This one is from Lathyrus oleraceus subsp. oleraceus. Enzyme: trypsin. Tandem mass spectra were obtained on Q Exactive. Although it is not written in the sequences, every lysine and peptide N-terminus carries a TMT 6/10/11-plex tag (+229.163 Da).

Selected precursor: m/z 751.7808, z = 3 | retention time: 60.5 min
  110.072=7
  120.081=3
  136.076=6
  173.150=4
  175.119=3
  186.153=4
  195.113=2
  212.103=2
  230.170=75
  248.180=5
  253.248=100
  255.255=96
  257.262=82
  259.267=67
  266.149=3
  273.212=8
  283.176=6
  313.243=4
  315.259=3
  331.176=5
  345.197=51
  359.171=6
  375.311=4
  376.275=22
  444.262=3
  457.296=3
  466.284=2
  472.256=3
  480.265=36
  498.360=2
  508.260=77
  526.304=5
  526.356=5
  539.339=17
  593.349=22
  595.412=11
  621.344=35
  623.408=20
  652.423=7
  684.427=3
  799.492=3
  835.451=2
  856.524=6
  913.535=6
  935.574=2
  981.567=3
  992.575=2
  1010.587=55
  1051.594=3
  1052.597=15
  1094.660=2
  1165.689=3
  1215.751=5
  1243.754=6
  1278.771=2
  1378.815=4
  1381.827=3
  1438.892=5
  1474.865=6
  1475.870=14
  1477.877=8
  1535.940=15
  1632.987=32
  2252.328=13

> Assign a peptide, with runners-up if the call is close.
{"DYIPPAKPGGFLYK": "almost certain, 99%"}

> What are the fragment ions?
F immonium	120.08
Y immonium	136.08
int PGG	212.10
tag ion	230.17
int PPA	266.15
b1	345.20
int PGGF	359.17
y1	376.28
int PGGFL	472.26
a2	480.27
b2	508.26
int PAK	526.36
y2	539.34
a3	593.35
b3	621.34
int PPAK	623.41
y3	652.42
y8++	684.43
y4	799.49
y6	913.54
y7	1010.59
a7	1215.75
b7	1243.75
y9	1438.89
y10	1535.94
y11	1632.99

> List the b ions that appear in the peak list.
b1, b2, b3 and b7.